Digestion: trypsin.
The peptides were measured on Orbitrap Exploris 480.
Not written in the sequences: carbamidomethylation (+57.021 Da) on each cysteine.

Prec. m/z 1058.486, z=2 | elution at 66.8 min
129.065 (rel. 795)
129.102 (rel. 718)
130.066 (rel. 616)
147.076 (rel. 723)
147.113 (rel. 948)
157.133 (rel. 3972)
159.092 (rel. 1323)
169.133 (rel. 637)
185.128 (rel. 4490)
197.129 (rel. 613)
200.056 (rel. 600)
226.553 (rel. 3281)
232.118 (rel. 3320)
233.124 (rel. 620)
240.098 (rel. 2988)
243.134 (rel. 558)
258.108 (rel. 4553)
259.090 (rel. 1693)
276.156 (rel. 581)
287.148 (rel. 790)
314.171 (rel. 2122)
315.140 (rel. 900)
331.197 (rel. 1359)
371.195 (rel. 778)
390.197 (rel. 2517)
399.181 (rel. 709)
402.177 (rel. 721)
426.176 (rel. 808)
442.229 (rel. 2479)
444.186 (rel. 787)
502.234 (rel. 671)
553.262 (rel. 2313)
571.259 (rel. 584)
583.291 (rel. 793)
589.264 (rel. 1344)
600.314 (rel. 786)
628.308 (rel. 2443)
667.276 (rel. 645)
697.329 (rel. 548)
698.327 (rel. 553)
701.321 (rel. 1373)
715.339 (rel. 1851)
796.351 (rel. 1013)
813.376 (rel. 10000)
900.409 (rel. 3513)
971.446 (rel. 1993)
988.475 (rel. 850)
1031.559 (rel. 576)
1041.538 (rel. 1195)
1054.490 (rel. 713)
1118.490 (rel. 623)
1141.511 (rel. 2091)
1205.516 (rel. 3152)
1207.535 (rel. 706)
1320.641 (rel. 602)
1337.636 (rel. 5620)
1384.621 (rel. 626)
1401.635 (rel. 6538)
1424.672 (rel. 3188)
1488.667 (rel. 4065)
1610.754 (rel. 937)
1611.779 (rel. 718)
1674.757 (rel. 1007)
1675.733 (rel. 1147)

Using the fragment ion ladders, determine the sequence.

Neutral precursor mass: 2114.957 Da, from m/z 1058.486 at charge 2+.

In the y series, reading runs from the C-terminus and begins at water plus a proton (19.018):
y1 147.113: +128.095 = K
y2 276.156: +129.043 = E
y3 390.197: +114.041 = N
y4 553.262: +163.065 = Y
y6 813.376: +260.114 = tentatively L/I + M(+15.99), or P + Y, order unknown
y7 900.409: +87.033 = S
y8 971.446: +71.037 = A
y9 1118.490: +147.044 = M(+15.99)
y10 1205.516: +87.026 = S
y12 1401.635: +196.119 = tentatively P + V, order unknown
y13 1488.667: +87.032 = S
y14 1674.757: +186.090 = W
The gap from the last y ion to the whole peptide (MH+) is 441.21, which corresponds to a gap that this step does not resolve

b series read N-terminus first; origin at a proton (1.007):
b2 185.128: +184.121 = tentatively A + L/I, order unknown
b3 314.171: +129.043 = E
b4 442.229: +128.058 = Q
b5 628.308: +186.079 = W
b6 715.339: +87.031 = S

These steps get as far as [gap 184.121]EQWS[gap 196.119]SM[Oxidation]AS[gap 260.114]YNEK, leaving the gaps open.

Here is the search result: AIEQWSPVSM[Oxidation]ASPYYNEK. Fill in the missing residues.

The gap of 184.121 is AI, calculated 184.121.
The gap of 196.119 is PV, calculated 196.121.
The gap of 260.114 is PY, calculated 260.116.
Its calculated mass is 2114.962 Da, and the precursor gives 2114.957.

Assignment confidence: 0.99
Interpreted peaks:
- 129.102: y1-H2O+
- 147.113: y1+
- 157.133: a2+
- 159.092: W immonium
- 169.133: PV-CO internal
- 185.128: b2+
- 197.129: PV internal
- 240.098: EQ-H2O internal
- 243.134: IE internal
- 258.108: EQ internal
- 276.156: y2+
- 314.171: b3+
- 371.195: IEQ internal
- 390.197: y3+
- 402.177: QWS internal
- 426.176: EQW-H2O internal
- 442.229: b4+
- 444.186: EQW internal
- 502.234: PVSM[Oxidation]A internal
- 553.262: y4+
- 589.264: PVSM[Oxidation]AS internal
- 600.314: a5+
- 628.308: b5+
- 667.276: PYYNE internal
- 697.329: b6-H2O+
- 701.321: y12++
- 715.339: b6+
- 796.351: y6-NH3+
- 813.376: y6+
- 900.409: y7+
- 971.446: y8+
- 1054.490: y9-CH4SO+
- 1118.490: y9+
- 1141.511: y10-CH4SO+
- 1205.516: y10+
- 1337.636: y12-CH4SO+
- 1384.621: y12-NH3+
- 1401.635: y12+
- 1424.672: y13-CH4SO+
- 1488.667: y13+
- 1610.754: y14-CH4SO+
- 1674.757: y14+